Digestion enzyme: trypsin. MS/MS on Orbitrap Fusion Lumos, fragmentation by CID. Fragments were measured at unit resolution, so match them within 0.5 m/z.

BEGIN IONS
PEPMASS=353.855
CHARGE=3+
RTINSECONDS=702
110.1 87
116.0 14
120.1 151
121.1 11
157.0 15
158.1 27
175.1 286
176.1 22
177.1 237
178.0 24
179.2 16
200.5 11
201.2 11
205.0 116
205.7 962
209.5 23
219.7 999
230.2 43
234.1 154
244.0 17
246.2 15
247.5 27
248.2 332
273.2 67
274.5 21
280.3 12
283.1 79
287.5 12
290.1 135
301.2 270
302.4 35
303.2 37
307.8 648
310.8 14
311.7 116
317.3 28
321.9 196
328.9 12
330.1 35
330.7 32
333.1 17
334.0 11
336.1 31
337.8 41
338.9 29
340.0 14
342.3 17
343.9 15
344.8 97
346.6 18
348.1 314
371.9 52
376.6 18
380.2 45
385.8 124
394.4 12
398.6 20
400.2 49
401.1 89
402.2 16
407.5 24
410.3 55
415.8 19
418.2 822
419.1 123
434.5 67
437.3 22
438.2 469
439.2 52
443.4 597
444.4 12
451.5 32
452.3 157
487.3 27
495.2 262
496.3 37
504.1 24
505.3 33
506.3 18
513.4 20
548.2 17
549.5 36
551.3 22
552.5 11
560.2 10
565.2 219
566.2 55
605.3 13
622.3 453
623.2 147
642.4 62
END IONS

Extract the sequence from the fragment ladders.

Neutral precursor mass: 1058.543 Da, from m/z 353.855 at charge 3+.

y series, C-terminal residue first, counted from water plus a proton (19.018):
y1 175.1: +156.1 = R
y2 290.1: +115.0 = D
y3 418.2: +128.1 = Q
y4 565.2: +147.0 = F
y5 622.3: +57.1 = G
Beyond the last y ion, up to the whole peptide (MH+): 437.3 = a gap, perhaps A + H, after taking off the terminal +229.16

Start at 1.007 (a proton) and follow the b series from the N-terminus:
b1 301.2: +300.2 = A with the terminal +229.16
b2 438.2: +137.0 = H
b3 495.2: +57.0 = G
b4 642.4: +147.2 = F
Going from the last b ion to the whole peptide (MH+ minus water): 399.1 = a gap (residues unknown)

The assignment is (tmt)-AHGFQDR, and calculation gives its mass as 1058.546 Da.

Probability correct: 99%
Peak labels: 175.1 = y1; 290.1 = y2; 418.2 = y3; 565.2 = y4; 283.1 = y4++; 622.3 = y5; 311.7 = y5++; 380.2 = y6++; 301.2 = b1; 438.2 = b2; 219.7 = b2++; 495.2 = b3; 248.2 = b3++; 642.4 = b4; 321.9 = b4++; 385.8 = b5++; 443.4 = b6++; 158.1 = y1-NH3; 400.2 = y3-H2O; 401.1 = y3-NH3; 273.2 = a1; 410.3 = a2; 348.1 = prec-H2O+++; 110.1 = imm(H); 120.1 = imm(F); 402.2 = y3-NH3 isotope; 419.1 = y3 isotope; 439.2 = b2 isotope; 496.3 = b3 isotope; 566.2 = y4 isotope; 623.2 = y5 isotope